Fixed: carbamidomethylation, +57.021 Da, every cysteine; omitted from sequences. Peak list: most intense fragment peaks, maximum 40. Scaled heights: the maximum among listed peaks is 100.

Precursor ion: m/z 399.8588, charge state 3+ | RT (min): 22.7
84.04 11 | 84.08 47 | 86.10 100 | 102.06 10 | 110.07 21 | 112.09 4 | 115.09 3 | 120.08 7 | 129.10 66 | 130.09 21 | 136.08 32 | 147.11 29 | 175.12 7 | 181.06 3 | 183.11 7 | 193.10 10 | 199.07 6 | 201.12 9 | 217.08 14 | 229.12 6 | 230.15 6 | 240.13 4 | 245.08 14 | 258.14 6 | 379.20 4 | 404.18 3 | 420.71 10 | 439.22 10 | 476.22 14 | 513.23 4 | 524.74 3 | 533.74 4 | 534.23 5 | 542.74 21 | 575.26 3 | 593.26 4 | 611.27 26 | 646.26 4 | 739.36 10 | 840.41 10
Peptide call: LDETKGDYEK (prob. 99%)
Monoisotopic mass: 1196.5561 Da | Matched intensity: 84% | Backbone bonds with an ion: 7 of 9 | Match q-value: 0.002 | Precursor neutral mass: 1196.555 Da | Specificity: one end was not made by the enzyme
Interpreted peaks: Imm-E-H2O at 84.04; Imm-K-NH3 at 84.08; Imm-L/I at 86.10; Imm-E at 102.06; y1-H2O at 129.10; y1-NH3 at 130.09; Imm-Y at 136.08; y1 at 147.11; a2 at 201.12; internal DE-CO at 217.08; b2 at 229.12; internal TK at 230.15; internal DE at 245.08; y2-H2O at 258.14; y7^2 at 420.71; y3 at 439.22; y8-H2O^2 at 476.22; y9-H2O^2 at 533.74; y9-NH3^2 at 534.23; y9^2 at 542.74; y5-H2O at 593.26; y5 at 611.27; y6 at 739.36; y7 at 840.41

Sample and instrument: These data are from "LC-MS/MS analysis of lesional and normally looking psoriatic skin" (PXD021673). Sample: Homo sapiens. Sample conditions: material: healthy skin; clinical group: healthy volunteer. Enzyme used for proteolysis: trypsin. Recorded with HCD fragmentation (instrument: Q Exactive).